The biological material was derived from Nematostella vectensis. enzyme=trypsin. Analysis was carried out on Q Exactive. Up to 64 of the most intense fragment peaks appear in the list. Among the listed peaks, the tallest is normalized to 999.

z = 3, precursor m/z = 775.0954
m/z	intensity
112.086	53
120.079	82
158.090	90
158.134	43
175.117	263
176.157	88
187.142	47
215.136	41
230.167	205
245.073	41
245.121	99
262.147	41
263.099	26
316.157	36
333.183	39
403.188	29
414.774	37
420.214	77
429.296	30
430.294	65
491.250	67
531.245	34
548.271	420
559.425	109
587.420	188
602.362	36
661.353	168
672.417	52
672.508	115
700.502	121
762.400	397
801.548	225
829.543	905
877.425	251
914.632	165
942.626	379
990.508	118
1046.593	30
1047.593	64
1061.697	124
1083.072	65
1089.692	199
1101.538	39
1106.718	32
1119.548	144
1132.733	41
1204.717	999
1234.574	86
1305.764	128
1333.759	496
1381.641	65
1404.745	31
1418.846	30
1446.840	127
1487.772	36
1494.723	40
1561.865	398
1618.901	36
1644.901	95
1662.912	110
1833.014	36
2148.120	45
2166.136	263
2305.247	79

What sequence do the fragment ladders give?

The precursor ion (m/z 775.0954, charge 3+) has a neutral mass of 2322.264 Da.

y ladder as read from the C-terminus, with water plus a proton (19.018) as the base:
y1 175.117: +156.099 = R
y2 262.147: +87.030 = S
y3 333.183: +71.036 = A
y4 420.214: +87.031 = S
y5 491.250: +71.036 = A
y6 548.271: +57.021 = G
y7 661.353: +113.082 = L/I
y8 762.400: +101.047 = T
y9 877.425: +115.025 = D
y10 990.508: +113.083 = L/I
y11 1119.548: +129.040 = E
y12 1234.574: +115.026 = D
y13 1381.641: +147.067 = F
y14 1494.723: +113.082 = L/I
How far from the last y ion to MH+? 828.55 = a gap of unknown composition

b ladder (N-terminus first), start = proton (1.007):
b1 587.420: +586.413 = K(+229.16) with the terminal +229.16
b2 700.502: +113.082 = L/I
b3 829.543: +129.041 = E
b4 942.626: +113.083 = L/I
b5 1089.692: +147.066 = F
b6 1204.717: +115.025 = D
b7 1333.759: +129.042 = E
b8 1446.840: +113.081 = L/I
b9 1561.865: +115.025 = D
b10 1662.912: +101.047 = T
b12 1833.014: +170.102 = a gap (could be A + V, or G + L/I, in either order)

The spectrum matches [TMT6plex]-K[TMT6plex]LELFDELDTLGASASR, whose calculated mass is 2322.284 Da. The ladders do not distinguish L from I.

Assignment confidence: secure
Annotated peaks:
y1 +R 175.12
y2 +S 262.15
y3 +A 333.18
y4 +S 420.21
y5 +A 491.25
y6 +G 548.27
y7 +L 661.35
y8 +T 762.40
y9 +D 877.43
y10 +L 990.51
y11 +E 1119.55
y12 +D 1234.57
y13 +F 1381.64
y14 +L 1494.72
b1 +[TMT6plex]-K[TMT6plex] 587.42
b2 +L 700.50
b3 +E 829.54
b4 +L 942.63
b5 +F 1089.69
b6 +D 1204.72
b7 +E 1333.76
b8 +L 1446.84
b9 +D 1561.87
b10 +T 1662.91
b12 +LG 1833.01
y1-NH3 158.09
y2-NH3 245.12
y3-NH3 316.16
y4-NH3 403.19
y6-NH3 531.25
y11-H2O 1101.54
b10-H2O 1644.90
a1 559.43
a2 672.51
a3 801.55
a4 914.63
a5 1061.70
a7 1305.76
a8 1418.85
int. TL-CO 187.14
int. TL 215.14
int. DE 245.07
int. FD 263.10
R-NH3 immonium 112.09
F immonium 120.08
tag ion 230.17